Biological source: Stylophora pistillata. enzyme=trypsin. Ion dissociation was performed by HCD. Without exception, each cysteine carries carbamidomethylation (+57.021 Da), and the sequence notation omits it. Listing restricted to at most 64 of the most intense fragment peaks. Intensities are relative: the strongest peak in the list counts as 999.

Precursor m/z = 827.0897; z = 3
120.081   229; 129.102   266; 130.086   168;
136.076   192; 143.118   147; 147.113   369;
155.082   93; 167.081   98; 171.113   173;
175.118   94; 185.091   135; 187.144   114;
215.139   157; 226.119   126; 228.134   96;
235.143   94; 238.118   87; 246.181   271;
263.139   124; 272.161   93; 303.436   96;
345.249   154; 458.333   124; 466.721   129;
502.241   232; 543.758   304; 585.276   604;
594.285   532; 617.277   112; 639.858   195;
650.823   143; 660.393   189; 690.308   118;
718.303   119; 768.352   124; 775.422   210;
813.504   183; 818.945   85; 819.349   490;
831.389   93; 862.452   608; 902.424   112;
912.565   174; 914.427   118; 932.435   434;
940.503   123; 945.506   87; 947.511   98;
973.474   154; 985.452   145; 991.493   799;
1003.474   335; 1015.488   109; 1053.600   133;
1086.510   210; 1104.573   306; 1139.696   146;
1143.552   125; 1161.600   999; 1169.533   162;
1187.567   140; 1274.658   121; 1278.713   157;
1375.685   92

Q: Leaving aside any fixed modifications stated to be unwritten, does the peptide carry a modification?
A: No, there is none to report.

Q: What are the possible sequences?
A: TPEQAYEIATTLGIESDSDLVVK
Reliability: very high, 98%
Other possibilities: none

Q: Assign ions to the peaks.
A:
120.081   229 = unassigned; 129.102   266 = y1-H2O; 130.086   168 = y1-NH3;
136.076   192 = imm. Y; 143.118   147 = unassigned; 147.113   369 = y1;
155.082   93 = unassigned; 167.081   98 = unassigned; 171.113   173 = a2;
175.118   94 = unassigned; 185.091   135 = unassigned; 187.144   114 = internal TL-CO;
215.139   157 = internal TL; 226.119   126 = unassigned; 228.134   96 = unassigned;
235.143   94 = unassigned; 238.118   87 = unassigned; 246.181   271 = y2;
263.139   124 = unassigned; 272.161   93 = internal TLG; 303.436   96 = unassigned;
345.249   154 = y3; 458.333   124 = y4; 466.721   129 = unassigned;
502.241   232 = unassigned; 543.758   304 = unassigned; 585.276   604 = unassigned;
594.285   532 = unassigned; 617.277   112 = unassigned; 639.858   195 = unassigned;
650.823   143 = unassigned; 660.393   189 = y6; 690.308   118 = b6;
718.303   119 = internal PEQAYE; 768.352   124 = unassigned; 775.422   210 = y7;
813.504   183 = unassigned; 818.945   85 = unassigned; 819.349   490 = b7;
831.389   93 = unassigned; 862.452   608 = y8; 902.424   112 = unassigned;
912.565   174 = unassigned; 914.427   118 = b8-H2O; 932.435   434 = b8;
940.503   123 = unassigned; 945.506   87 = unassigned; 947.511   98 = unassigned;
973.474   154 = y9-H2O; 985.452   145 = unassigned; 991.493   799 = y9;
1003.474   335 = b9; 1015.488   109 = unassigned; 1053.600   133 = unassigned;
1086.510   210 = b10-H2O; 1104.573   306 = y10; 1139.696   146 = unassigned;
1143.552   125 = unassigned; 1161.600   999 = y11; 1169.533   162 = unassigned;
1187.567   140 = b11-H2O; 1274.658   121 = unassigned; 1278.713   157 = unassigned;
1375.685   92 = b13

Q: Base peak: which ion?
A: m/z 1161.600: y11, the last 11 residues (GIESDSDLVVK), charge 1+.

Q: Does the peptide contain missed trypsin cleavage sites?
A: No, none.

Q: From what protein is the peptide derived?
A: Succinate--CoA ligase [ADP-forming] subunit beta, mitochondrial (SUCLA2, A0A2B4SKD1), residues 66 to 88.

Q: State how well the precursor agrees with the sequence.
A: Error in ppm: +3.8 (calculated m/z 827.0865).